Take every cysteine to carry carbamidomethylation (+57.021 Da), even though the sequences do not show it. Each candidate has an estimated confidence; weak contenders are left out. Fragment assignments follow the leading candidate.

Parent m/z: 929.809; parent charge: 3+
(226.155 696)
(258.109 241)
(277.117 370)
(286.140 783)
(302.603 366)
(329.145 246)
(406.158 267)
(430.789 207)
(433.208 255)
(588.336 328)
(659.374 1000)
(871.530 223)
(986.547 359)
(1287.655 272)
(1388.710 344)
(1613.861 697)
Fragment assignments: y_6 at 588.34 | y_7 at 659.37 | y_9 at 871.53 | y_10 at 986.55 | y_12 at 1287.66 | y_13 at 1388.71 | y_15 at 1613.86 | b_3 at 286.14 | b_4 at 433.21 | internal PK at 226.16 | internal AGE at 258.11 | internal FE at 277.12 | internal AAGE at 329.15 | internal FEE at 406.16
Candidate: ADVFEELGLEAPKTWDDIVAAGEAIK
Reliability: strong
Chemical formula: C126H195N29O42; Calculated monoisotopic mass: 2786.4014 Da; Bond coverage: 9 of 25; Measured neutral mass: 2786.405 Da

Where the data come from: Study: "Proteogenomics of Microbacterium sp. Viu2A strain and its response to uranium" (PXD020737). The origin of the sample is Microbacterium sp. Sample details: strain: Viu2A. Peptides were produced with trypsin as the protease. Measurements were performed with Q Exactive HF as the instrument.